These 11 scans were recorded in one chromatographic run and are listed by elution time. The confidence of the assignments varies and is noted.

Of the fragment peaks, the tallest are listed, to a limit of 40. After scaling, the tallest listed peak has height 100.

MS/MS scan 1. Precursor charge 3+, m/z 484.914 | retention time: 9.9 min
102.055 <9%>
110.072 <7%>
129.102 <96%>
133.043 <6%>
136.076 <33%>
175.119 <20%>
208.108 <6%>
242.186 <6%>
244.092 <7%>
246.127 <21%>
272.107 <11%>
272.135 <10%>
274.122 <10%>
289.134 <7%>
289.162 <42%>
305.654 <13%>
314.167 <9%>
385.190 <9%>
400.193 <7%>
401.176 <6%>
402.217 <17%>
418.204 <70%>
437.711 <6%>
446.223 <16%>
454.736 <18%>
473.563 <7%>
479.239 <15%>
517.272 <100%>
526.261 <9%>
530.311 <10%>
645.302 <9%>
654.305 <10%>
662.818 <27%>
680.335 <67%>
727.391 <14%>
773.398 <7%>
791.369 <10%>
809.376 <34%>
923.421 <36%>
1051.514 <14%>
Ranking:
* KC[+57.0215]LKNEYVENR (99%)
Calculated mass: 1451.7191 Da
Explained intensity: 77%
Protein's organism: Homo sapiens
Peak labels: imm(E) = 102.06, imm(C(cam)) = 133.04, imm(Y) = 136.08, y1+ = 175.12, LK internal = 242.19, NE internal = 244.09, C[+57.0215]L-CO internal = 246.13, b2-NH3+ = 272.11, y2-NH3+ = 272.14, C[+57.0215]L internal = 274.12, b2+ = 289.13, y2+ = 289.16, b5-NH3++ = 314.17, b3-NH3+ = 385.19, y3-H2O+ = 400.19, y3-NH3+ = 401.18, b3+ = 402.22, y3+ = 418.20, precursor-NH3+++ = 479.24, y4+ = 517.27, y8++ = 526.26, b4+ = 530.31, y10-NH3++ = 654.31, y10++ = 662.82, y5+ = 680.34, b6+ = 773.40, y6-H2O+ = 791.37, y6+ = 809.38, y7+ = 923.42, y8+ = 1051.51

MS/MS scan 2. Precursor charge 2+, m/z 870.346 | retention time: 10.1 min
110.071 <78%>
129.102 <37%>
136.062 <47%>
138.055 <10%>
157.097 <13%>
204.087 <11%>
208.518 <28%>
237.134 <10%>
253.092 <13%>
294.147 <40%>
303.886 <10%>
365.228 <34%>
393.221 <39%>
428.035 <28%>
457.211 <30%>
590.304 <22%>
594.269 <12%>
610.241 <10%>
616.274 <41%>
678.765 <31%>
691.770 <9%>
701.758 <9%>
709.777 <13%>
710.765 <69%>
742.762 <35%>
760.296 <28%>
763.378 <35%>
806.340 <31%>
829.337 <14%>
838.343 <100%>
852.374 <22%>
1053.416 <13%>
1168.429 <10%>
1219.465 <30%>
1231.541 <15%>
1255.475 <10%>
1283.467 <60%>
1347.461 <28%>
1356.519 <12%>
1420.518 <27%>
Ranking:
* GVVHDDM[+15.9949]EC[+57.0215]SHYM[+15.9949]K (90%)
Calculated mass: 1738.6749 Da
Explained intensity: 57%
Protein's organism: Homo sapiens
Peak labels: imm(H) = 110.07, a2+ = 129.10, b2+ = 157.10, y2+ = 294.15, a4+ = 365.23, b4+ = 393.22, y3+ = 457.21, y4+ = 594.27, y11-CH4SO++ = 710.77, y11++ = 742.76, precursor-CH4SO++ = 838.34, y8-CH4SO+ = 1053.42, y9-CH4SO+ = 1168.43, a11+ = 1255.48, b11+ = 1283.47, y10+ = 1347.46, y11-CH4SO+ = 1420.52

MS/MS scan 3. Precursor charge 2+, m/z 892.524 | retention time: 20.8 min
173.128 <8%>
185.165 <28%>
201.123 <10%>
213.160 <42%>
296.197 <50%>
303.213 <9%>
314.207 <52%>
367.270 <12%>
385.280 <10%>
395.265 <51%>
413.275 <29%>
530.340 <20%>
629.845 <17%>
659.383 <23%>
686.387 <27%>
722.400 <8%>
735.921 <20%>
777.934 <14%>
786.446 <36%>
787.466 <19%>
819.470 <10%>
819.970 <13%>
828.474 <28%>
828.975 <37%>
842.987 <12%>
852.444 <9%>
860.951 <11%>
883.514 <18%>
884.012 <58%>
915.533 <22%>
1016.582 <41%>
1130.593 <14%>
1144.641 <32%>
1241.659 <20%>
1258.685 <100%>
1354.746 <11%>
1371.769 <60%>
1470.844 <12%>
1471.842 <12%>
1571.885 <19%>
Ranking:
* VLTVINQTQKENLRK (99%)
Calculated mass: 1783.0316 Da
Explained intensity: 87%
Protein's organism: Homo sapiens
Peak labels: TV-CO internal = 173.13, a2+ = 185.17, TV internal = 201.12, b2+ = 213.16, b3-H2O+ = 296.20, y2+ = 303.21, b3+ = 314.21, a4+ = 385.28, b4-H2O+ = 395.27, b4+ = 413.28, y4+ = 530.34, y10++ = 629.85, y5+ = 659.38, y11++ = 686.39, y12++ = 735.92, y13-NH3++ = 777.93, y13++ = 786.45, b14++ = 819.47, b14++ isotope = 819.97, y14++ = 842.99, precursor-H2O++ = 883.51, precursor-NH3++ = 884.01, y7+ = 915.53, y8+ = 1016.58, y9+ = 1144.64, y10-NH3+ = 1241.66, y10+ = 1258.69, y11-NH3+ = 1354.75, y11+ = 1371.77, y12+ = 1470.84, y12+ isotope = 1471.84, y13+ = 1571.89

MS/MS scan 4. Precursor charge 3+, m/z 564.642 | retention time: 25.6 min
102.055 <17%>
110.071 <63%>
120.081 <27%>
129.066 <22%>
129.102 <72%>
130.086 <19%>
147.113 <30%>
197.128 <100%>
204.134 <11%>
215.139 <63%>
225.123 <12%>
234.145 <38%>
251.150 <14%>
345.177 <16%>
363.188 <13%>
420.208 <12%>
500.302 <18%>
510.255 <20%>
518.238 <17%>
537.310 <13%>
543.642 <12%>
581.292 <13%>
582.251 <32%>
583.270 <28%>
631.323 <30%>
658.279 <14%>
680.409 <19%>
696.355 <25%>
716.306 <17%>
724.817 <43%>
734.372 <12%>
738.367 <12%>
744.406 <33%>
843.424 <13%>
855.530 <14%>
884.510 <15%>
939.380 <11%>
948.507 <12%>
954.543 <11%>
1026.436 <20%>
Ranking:
* VRM[+15.9949]DLLPLHM[+15.9949]GLHK (90%)
Calculated mass: 1690.9011 Da
Explained intensity: 41%
Protein's organism: Homo sapiens
Peak labels: imm(H) = 110.07, b2-NH3++ = 120.08, y1-H2O+ = 129.10, y1-NH3+ = 130.09, y1+ = 147.11, b4+ = 518.24, y5-CH4SO+ = 537.31, b5+ = 631.32, b6-CH4SO+ = 680.41, b12-NH3++ = 696.36, y6+ = 738.37, b6+ = 744.41, y8-CH4SO+ = 884.51, y8+ = 948.51, b8+ = 954.54

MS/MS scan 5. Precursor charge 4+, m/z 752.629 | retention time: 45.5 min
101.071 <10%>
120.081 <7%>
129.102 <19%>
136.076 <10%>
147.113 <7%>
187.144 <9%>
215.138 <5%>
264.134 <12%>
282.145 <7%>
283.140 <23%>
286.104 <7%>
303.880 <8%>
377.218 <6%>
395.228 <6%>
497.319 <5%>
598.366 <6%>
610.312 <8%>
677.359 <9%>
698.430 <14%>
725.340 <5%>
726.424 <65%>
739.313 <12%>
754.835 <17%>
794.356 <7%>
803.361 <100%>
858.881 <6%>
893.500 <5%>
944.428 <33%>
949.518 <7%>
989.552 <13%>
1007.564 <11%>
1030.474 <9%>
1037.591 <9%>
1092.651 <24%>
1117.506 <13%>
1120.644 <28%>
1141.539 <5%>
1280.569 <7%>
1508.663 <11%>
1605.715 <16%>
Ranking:
* VRLQTQPPSLPGQPPMYSGTFDC[+57.0215]FRK (99%)
Calculated mass: 3006.4844 Da
Explained intensity: 87%
Protein's organism: Homo sapiens
Peak labels: imm(Q) = 101.07, b2-NH3++ = 120.08, y1-H2O+ = 129.10, imm(Y) = 136.08, y1+ = 147.11, PPS-H2O internal = 264.13, PPS internal = 282.15, PGQ internal = 283.14, PPSL internal = 395.23, b4+ = 497.32, b5+ = 598.37, y4+ = 610.31, a6+ = 698.43, y5+ = 725.34, b6+ = 726.42, y12++ = 754.84, y13-H2O++ = 794.36, y13++ = 803.36, y14-NH3++ = 858.88, y16++ = 944.43, b9-H2O+ = 989.55, b9+ = 1007.56, y8+ = 1030.47, a10+ = 1092.65, y9+ = 1117.51, b10+ = 1120.64, y20++ = 1141.54, y10+ = 1280.57, y12+ = 1508.66, y13+ = 1605.72

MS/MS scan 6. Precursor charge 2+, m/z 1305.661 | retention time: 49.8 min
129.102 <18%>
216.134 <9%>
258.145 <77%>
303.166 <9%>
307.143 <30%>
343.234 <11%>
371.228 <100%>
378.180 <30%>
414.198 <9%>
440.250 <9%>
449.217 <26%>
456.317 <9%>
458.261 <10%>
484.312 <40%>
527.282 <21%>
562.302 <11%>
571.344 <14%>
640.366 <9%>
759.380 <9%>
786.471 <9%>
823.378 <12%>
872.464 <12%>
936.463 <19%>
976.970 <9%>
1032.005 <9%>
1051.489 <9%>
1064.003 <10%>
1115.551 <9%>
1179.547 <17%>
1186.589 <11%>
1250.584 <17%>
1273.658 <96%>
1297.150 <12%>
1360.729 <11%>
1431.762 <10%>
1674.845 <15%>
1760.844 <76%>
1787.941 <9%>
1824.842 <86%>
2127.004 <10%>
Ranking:
* SAVLISSKPGC[+57.0215]FIAGADINM[+15.9949]LAAC[+57.0215]K (99%)
Calculated mass: 2609.3016 Da
Explained intensity: 96%
Protein's organism: Homo sapiens
Peak labels: y1-H2O+ = 129.10, SK internal = 216.13, b3+ = 258.15, SSK internal = 303.17, y2+ = 307.14, a4+ = 343.23, b4+ = 371.23, y3+ = 378.18, ADIN internal = 414.20, y4+ = 449.22, a5+ = 456.32, b5+ = 484.31, y5+ = 562.30, b6+ = 571.34, b7-H2O+ = 640.37, y7-CH4SO+ = 759.38, b8+ = 786.47, y7+ = 823.38, y8-CH4SO+ = 872.46, y8+ = 936.46, y18++ = 976.97, y20-CH4SO++ = 1032.01, y9+ = 1051.49, y20++ = 1064.00, y11-CH4SO+ = 1115.55, y11+ = 1179.55, y12-CH4SO+ = 1186.59, y12+ = 1250.58, precursor-CH4SO++ = 1273.66, precursor-NH3++ = 1297.15, b13+ = 1360.73, b14+ = 1431.76, b17+ = 1674.85, y17-CH4SO+ = 1760.84, b18+ = 1787.94, y17+ = 1824.84, y20+ = 2127.00

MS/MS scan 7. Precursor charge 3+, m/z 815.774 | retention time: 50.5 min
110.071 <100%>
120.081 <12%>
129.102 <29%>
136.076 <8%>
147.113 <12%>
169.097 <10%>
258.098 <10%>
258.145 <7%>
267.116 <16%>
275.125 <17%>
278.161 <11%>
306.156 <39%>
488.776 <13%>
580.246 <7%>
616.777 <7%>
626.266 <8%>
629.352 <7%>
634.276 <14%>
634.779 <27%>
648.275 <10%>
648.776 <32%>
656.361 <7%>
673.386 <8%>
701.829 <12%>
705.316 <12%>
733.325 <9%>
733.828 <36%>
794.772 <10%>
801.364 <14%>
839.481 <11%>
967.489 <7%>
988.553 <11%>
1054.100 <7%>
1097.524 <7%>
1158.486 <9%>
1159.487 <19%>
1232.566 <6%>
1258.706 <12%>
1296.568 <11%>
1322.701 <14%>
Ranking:
* HHLQIPIHFPKDFLSVM[+15.9949]LEK (90%)
Calculated mass: 2444.3039 Da
Explained intensity: 38%
Protein's organism: Homo sapiens
Peak labels: imm(H) = 110.07, imm(F) = 120.08, y1-H2O+ = 129.10, y1+ = 147.11, y2-H2O+ = 258.15, b2+ = 275.13, b8++ = 488.78, b5+ = 629.35, b7+ = 839.48, y11-CH4SO+ = 1258.71, y11+ = 1322.70

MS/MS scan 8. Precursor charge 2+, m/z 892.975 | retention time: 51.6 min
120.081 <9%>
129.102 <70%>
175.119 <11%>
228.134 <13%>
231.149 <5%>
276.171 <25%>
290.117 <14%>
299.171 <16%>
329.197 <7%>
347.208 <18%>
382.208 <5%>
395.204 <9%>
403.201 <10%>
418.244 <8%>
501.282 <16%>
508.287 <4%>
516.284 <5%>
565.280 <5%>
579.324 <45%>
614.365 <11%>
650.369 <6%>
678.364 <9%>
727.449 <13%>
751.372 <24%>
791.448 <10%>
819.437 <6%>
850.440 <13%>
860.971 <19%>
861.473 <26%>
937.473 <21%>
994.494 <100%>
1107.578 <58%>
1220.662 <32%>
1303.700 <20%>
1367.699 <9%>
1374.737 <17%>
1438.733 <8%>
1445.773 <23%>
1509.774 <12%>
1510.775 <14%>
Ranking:
* FKAAM[+15.9949]LLGSVGDALGYR (99%)
Calculated mass: 1783.9291 Da
Explained intensity: 85%
Protein's organism: Homo sapiens
Peak labels: imm(F) = 120.08, y1+ = 175.12, b2+ = 276.17, AAM[+15.9949] internal = 290.12, b3-H2O+ = 329.20, b3+ = 347.21, y3+ = 395.20, AAM[+15.9949]L internal = 403.20, b4+ = 418.24, b5-CH4SO+ = 501.28, y4+ = 508.29, b5+ = 565.28, y5+ = 579.32, b6-CH4SO+ = 614.37, a6+ = 650.37, b6+ = 678.36, b7-CH4SO+ = 727.45, y7+ = 751.37, b7+ = 791.45, y16++ = 819.44, y8+ = 850.44, precursor-CH4SO++ = 860.97, precursor-CH4SO++ isotope = 861.47, y9+ = 937.47, y10+ = 994.49, y11+ = 1107.58, y12+ = 1220.66, y13-CH4SO+ = 1303.70, y13+ = 1367.70, y14-CH4SO+ = 1374.74, y14+ = 1438.73, y15-CH4SO+ = 1445.77, y15+ = 1509.77, y15+ isotope = 1510.78

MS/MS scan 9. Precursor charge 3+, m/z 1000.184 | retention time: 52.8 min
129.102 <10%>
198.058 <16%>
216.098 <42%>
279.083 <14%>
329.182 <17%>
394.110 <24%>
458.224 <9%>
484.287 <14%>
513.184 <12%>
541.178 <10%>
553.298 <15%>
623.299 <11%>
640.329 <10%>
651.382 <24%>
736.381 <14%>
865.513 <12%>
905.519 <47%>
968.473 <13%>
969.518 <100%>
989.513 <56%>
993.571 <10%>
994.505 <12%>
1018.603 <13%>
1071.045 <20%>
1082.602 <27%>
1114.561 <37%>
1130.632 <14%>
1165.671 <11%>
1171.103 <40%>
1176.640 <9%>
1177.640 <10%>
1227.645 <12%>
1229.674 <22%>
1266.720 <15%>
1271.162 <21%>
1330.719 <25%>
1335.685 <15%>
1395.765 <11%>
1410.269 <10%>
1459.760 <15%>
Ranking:
* TNLESILSYPKDFTC[+57.0215]VHQALKGFTTK (90%)
Calculated mass: 2997.5270 Da
Explained intensity: 43%
Protein's organism: Homo sapiens
Peak labels: y1-H2O+ = 129.10, b2+ = 216.10, b3+ = 329.18, b4+ = 458.22, y5+ = 553.30, b6-H2O+ = 640.33, y8+ = 865.51, y17++ = 989.51, y9+ = 993.57, precursor-NH3+++ = 994.51, y18++ = 1071.05, y19++ = 1114.56, y10+ = 1130.63, y20++ = 1171.10, y21++ = 1227.65, y22++ = 1271.16, y23++ = 1335.69

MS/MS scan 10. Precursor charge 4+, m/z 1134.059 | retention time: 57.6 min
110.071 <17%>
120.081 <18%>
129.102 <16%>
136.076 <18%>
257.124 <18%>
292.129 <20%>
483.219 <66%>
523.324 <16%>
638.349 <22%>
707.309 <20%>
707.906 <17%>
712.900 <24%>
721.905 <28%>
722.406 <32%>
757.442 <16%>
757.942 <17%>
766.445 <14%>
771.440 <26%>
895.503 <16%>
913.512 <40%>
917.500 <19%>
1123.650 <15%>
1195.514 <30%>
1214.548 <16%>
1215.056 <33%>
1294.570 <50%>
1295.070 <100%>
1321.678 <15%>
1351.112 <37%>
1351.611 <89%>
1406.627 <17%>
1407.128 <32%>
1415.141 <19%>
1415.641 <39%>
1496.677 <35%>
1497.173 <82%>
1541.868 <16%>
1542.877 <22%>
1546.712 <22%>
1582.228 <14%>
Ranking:
* [-17.0265]-QKGLLDKFPLFTAVYQIC[+57.0215]YESRPVQEMLSC[+57.0215]LQSHPEHT (90%)
Calculated mass: 4532.1967 Da
Explained intensity: 88%
Protein's organism: Homo sapiens
Peak labels: imm(H) = 110.07, imm(F) = 120.08, imm(Y) = 136.08, y2+ = 257.12, YQ internal = 292.13, y4+ = 483.22, b5+ = 523.32, b6+ = 638.35, y6+ = 707.31, b13-H2O++ = 712.90, b13++ = 721.91, b13++ isotope = 722.41, b7+ = 766.45, b14++ = 771.44, b8-H2O+ = 895.50, b8+ = 913.51, b10+ = 1123.65, y10+ = 1195.51, y20++ = 1214.55, y20++ isotope = 1215.06, y21++ = 1294.57, y21++ isotope = 1295.07, y22++ = 1351.11, y22++ isotope = 1351.61, y23-NH3++ = 1406.63, y23-NH3++ isotope = 1407.13, y23++ = 1415.14, y23++ isotope = 1415.64, y24++ = 1496.68, y24++ isotope = 1497.17, b14+ = 1541.87, b14+ isotope = 1542.88

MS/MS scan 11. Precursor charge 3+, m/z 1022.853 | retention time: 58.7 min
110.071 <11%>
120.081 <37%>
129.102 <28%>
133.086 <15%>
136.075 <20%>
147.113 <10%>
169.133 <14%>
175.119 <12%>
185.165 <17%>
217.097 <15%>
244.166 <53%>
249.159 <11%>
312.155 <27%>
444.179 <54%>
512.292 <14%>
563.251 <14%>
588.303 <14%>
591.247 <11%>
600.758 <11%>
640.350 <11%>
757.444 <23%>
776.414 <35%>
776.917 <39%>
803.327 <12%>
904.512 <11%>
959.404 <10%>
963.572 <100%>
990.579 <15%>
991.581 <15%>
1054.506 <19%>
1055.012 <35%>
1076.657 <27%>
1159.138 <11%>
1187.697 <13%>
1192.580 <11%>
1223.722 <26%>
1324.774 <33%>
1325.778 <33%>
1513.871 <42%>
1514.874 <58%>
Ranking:
* AMFHGGESAATGTIAGC[+57.0215]LFGLLYGLDLVPK (60%)
Peak labels: imm(H) = 110.07, imm(F) = 120.08, y1-H2O+ = 129.10, imm(Y) = 136.08, y1+ = 147.11, y2+ = 244.17, b13-H2O++ = 600.76, y8+ = 904.51, b10+ = 959.40, y11+ = 1187.70

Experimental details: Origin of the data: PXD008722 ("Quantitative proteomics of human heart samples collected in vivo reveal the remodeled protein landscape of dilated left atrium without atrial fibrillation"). Sample from Homo sapiens. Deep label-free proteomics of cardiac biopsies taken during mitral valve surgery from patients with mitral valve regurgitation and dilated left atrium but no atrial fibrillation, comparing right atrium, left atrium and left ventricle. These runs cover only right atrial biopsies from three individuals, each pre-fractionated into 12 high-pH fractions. Sample details: material: right atrium biopsy; clinical group: mitral valve regurgitation; fraction: 6. The sample was digested using trypsin. Recorded with HCD fragmentation (instrument: Q Exactive).